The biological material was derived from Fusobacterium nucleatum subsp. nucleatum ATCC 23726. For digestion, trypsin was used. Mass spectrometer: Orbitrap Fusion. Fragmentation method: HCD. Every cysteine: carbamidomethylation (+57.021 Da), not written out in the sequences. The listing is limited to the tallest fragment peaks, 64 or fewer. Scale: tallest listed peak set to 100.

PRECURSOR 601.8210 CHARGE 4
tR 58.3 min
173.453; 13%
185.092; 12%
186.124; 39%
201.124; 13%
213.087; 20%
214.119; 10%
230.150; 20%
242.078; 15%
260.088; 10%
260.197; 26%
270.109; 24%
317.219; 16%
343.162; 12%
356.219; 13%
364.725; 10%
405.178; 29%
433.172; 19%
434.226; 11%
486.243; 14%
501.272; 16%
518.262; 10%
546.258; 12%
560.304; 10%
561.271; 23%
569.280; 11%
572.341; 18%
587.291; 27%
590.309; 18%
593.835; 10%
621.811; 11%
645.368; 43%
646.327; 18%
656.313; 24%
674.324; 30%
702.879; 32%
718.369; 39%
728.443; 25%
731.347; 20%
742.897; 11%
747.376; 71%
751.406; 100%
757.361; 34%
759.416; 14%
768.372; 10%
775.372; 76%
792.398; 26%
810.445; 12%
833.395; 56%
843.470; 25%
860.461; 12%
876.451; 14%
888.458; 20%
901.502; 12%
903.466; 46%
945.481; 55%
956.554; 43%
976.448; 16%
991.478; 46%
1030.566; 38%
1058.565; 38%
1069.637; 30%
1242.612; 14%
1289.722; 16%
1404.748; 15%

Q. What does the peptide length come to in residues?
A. 22 residues.

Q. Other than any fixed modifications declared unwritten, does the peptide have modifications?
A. Negative.

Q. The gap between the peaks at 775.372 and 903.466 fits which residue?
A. Delta = 128.094; match: lysine (K) (residue mass 128.095).

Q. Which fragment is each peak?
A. {"260.197": "y2", "572.341": "y5", "728.443": "y6", "364.725": "y6²⁺", "843.470": "y7", "956.554": "y8", "1069.637": "y9", "1289.722": "y11", "645.368": "y11²⁺", "1404.748": "y12", "702.879": "y12²⁺", "751.406": "y13²⁺", "501.272": "y13³⁺", "486.243": "b5", "587.291": "b6", "674.324": "b7", "775.372": "b8", "903.466": "b9", "742.897": "y13-NH3²⁺", "1058.565": "y20-H2O²⁺", "569.280": "b6-H2O", "656.313": "b7-H2O", "757.361": "b8-H2O", "646.327": "a7", "747.376": "a8", "185.092": "int PS", "213.087": "int PD", "230.150": "int TK", "270.109": "int PDG", "433.172": "int PDGY", "546.258": "int PDGYL"}

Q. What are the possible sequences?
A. NRGGTTSTKPDGYLLDRPSQLK [near certain, 99%]

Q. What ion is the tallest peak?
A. Ion: y13²⁺. m/z: 751.406. Corresponds to the last 13 residues (PDGYLLDRPSQLK), charge 2+.

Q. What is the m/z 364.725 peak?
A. The signal at m/z 364.725 corresponds to y6²⁺, namely the last 6 residues (RPSQLK), charge 2+.